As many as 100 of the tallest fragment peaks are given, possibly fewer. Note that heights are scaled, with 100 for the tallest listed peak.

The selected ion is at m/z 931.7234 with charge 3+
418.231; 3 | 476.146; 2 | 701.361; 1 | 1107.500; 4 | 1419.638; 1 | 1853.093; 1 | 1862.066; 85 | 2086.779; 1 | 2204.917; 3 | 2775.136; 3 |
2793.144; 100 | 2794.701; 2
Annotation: 1419.638 -> y(12)+, 2204.917 -> y(19)+, 476.146 -> b(4)+, 2086.779 -> b(18)+, 2793.144 -> precursor+
Top hit: DEC(+57.02)ALGTHNC(+57.02)SEAETC(+57.02)HNIQGSFR (confidence 60%)
Measured neutral mass: 2792.148 Da

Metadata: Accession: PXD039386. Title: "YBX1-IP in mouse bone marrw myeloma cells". Sample origin: Mus musculus. Cell lysis, YBX1 immunoprecipitation, SDS-PAGE, in-gel reduction (DTT), alkylation (iodoacetamide) and trypsin digestion, peptide extraction with acetonitrile/formic acid; LC-MS/MS on Q Exactive HF. Recorded for this sample: material: bone marrow myeloma cells; treatment: immunoprecipitation with anti-YBX1 antibody; extract: YBX1 immunoprecipitate, in-gel trypsin digest. The proteins were cleaved with trypsin. Instrument = Q Exactive HF; fragmentation = CID.